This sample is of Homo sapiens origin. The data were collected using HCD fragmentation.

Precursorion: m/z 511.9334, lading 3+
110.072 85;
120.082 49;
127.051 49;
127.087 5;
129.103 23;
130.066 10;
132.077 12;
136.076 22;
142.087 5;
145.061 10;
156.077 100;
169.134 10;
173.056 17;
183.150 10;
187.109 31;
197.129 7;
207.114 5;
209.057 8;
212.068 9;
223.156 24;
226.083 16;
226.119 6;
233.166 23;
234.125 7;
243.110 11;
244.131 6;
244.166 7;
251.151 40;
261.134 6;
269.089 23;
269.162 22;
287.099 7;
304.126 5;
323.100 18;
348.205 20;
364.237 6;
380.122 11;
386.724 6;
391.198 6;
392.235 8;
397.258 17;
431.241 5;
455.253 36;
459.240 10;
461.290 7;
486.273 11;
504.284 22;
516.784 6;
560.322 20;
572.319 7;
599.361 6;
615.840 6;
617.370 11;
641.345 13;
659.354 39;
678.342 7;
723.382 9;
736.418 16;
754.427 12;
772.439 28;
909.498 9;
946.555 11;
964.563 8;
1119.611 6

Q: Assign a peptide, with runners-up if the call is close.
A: GDNQPLHIFDKLH, 99%

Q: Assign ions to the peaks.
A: imm. H 110.072; imm. F 120.082; a2 145.061; y1 156.077; b2 173.056; internal QP 226.119; internal NQ 243.110; internal DK 244.131; y2-H2O 251.151; b3-H2O 269.089; y2 269.162; b3 287.099; internal PLH 348.205; internal LHI 364.237; y6^2+ 386.724; internal FDK 391.198; y3 397.258; y7^2+ 455.253; internal PLHI 461.290; internal IFDK 504.284; y9^2+ 560.322; y10-NH3^2+ 615.840; y5-H2O 641.345; y5 659.354; internal PLHIFD 723.382; y6-H2O 754.427; y6 772.439; y7 909.498

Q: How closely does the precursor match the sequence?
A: Theoretical m/z = 511.9318, thus error = +3.1 ppm.